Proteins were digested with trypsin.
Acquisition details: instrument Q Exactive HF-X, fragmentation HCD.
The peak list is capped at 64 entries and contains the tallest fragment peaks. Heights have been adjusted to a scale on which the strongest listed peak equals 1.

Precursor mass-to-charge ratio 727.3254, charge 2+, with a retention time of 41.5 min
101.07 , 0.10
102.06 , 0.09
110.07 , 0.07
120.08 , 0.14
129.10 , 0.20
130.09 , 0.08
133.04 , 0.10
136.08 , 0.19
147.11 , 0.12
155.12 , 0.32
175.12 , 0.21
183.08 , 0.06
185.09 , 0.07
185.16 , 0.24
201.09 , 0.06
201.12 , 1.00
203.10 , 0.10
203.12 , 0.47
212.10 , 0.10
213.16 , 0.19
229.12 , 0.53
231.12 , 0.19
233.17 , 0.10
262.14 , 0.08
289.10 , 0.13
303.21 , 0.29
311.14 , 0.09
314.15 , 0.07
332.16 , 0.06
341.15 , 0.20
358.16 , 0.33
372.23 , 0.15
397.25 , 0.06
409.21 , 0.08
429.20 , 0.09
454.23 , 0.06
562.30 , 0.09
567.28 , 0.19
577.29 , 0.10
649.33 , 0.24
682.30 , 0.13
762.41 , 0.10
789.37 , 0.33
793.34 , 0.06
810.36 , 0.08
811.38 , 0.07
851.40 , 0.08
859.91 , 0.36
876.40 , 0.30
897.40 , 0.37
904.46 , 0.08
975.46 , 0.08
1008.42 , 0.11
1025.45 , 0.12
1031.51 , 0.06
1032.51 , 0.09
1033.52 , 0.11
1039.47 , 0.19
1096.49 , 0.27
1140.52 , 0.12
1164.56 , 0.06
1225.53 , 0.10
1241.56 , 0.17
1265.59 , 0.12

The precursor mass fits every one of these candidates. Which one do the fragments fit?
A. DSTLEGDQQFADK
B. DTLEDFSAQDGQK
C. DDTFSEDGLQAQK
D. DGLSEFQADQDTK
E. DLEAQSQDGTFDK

E, peptide DLEAQSQDGTFDK. Matches among the b and y ions: 3 for A, 1 for B, 2 for C, 1 for D and 13 for E.

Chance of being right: 99%
Labelled peaks:
* 147.11 = y1 +K
* 262.14 = y2 +D
* 409.21 = y3 +F
* 567.28 = y5 +GT
* 682.30 = y6 +D
* 810.36 = y7 +Q
* 897.40 = y8 +S
* 1025.45 = y9 +Q
* 1096.49 = y10 +A
* 1225.53 = y11 +E
* 229.12 = b2 +DL
* 358.16 = b3 +E
* 429.20 = b4 +A
* 129.10 = y1-H2O
* 130.09 = y1-NH3
* 793.34 = y7-NH3
* 1008.42 = y9-NH3
* 201.12 = a2
* 101.07 = Q immonium
* 102.06 = E immonium
* 120.08 = F immonium